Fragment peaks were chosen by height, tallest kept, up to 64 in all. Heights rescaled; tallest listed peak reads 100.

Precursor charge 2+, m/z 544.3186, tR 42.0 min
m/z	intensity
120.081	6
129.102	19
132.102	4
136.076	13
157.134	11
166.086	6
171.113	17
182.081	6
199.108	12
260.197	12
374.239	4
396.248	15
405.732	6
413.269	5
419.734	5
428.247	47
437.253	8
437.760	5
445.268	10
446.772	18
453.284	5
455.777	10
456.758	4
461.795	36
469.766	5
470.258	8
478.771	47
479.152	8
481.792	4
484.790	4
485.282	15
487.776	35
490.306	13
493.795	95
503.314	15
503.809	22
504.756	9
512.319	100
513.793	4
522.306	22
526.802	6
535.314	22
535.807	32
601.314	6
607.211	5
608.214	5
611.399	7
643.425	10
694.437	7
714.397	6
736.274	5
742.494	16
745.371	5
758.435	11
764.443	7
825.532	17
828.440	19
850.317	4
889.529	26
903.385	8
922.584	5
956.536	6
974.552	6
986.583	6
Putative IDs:
#1 TPM[Oxidation]VRINKI, 99%
Modified residues: oxidation on M3
Share of listed intensity explained: 59%
Bond coverage: 8 of 8
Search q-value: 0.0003
From protein: Cystathionine beta-synthase (CBS, P35520)
Neutral mass: 1086.623 Da
Peak identities:
m/z 132.102: y1
m/z 171.113: a2
m/z 199.108: b2
m/z 260.197: y2
m/z 374.239: y3
m/z 413.269: y7-64(2+)
m/z 445.268: y7(2+)
m/z 461.795: y8-64(2+)
m/z 469.766: b8-18(2+)
m/z 470.258: b8-17(2+)
m/z 478.771: b8(2+)
m/z 485.282: y8-17(2+)
m/z 493.795: y8(2+)
m/z 512.319: precursor-64(2+)
m/z 535.314: precursor-18(2+)
m/z 535.807: precursor-17(2+)
m/z 601.314: b5
m/z 643.425: y5
m/z 714.397: b6
m/z 742.494: y6
m/z 764.443: b7-64
m/z 825.532: y7-64
m/z 828.440: b7
m/z 889.529: y7
m/z 922.584: y8-64
m/z 956.536: b8
m/z 986.583: y8

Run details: Source species: Homo sapiens. Sample conditions: extract: HLA-I bound peptides (immunoprecipitation). The workflow contained no protease digestion step. MS/MS on Orbitrap Fusion Lumos, fragmentation by HCD.